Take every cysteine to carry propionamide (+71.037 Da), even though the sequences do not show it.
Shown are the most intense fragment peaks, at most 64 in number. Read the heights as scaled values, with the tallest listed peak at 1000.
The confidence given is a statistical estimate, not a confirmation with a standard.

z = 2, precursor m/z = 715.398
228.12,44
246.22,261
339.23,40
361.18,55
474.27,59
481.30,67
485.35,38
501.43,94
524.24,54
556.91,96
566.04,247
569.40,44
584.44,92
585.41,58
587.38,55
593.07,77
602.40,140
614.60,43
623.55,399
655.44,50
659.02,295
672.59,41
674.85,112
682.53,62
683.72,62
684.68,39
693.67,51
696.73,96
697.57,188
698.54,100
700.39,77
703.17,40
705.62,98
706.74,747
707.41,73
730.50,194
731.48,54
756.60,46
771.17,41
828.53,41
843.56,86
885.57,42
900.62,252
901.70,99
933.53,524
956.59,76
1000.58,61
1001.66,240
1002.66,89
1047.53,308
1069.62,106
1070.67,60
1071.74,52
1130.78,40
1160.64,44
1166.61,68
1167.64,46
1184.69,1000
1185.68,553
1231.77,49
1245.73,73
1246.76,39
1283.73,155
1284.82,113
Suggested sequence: IADETGIKQIDVK
Chance of being right: 99%
Modifications: none
Explained intensity: 71%
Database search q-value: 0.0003
Neutral mass: 1428.781 Da
Order not shown by the fragments: none
Peak labels: 1184.69 = b11; 706.74 = precursor-H2O++; 1185.68 = b11 M+1; 623.55 = y11++; 659.02 = y12++; 246.22 = y2; 900.62 = y8; 566.04 = y10++; 1001.66 = y9; 730.50 = y6; 1283.73 = b12; 602.40 = y5; 1284.82 = b12 M+1; 1069.62 = b10; 901.70 = y8 M+1; 556.91 = y10-H2O++; 501.43 = y9++; 584.44 = y5-H2O; 1002.66 = y9 M+1; 843.56 = y7; 700.39 = b7; 956.59 = b9; 1245.73 = y11; 1166.61 = b11-H2O; 682.53 = b7-H2O; 1070.67 = b10 M+1; 474.27 = y4; 361.18 = y3; 587.38 = b6; 731.48 = y6 M+1; 569.40 = b6-H2O; 228.12 = y2-H2O; 828.53 = b8; 1130.78 = y10; 1246.76 = y11 M+1

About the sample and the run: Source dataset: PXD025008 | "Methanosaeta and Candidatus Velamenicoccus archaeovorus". Conditions of this sample: run type: fraction series; organism: Methanosaeta and Candidatus Velamenicoccus archaeovorus (enrichment culture); material: cells; medium: methanogenic medium with limonene as carbon source; fraction: gel slice 10. Proteolysis was carried out with trypsin. For these measurements the instrument was LTQ Orbitrap Velos and fragmentation was done by CID. MS2 resolution: low (0.5 m/z tolerance).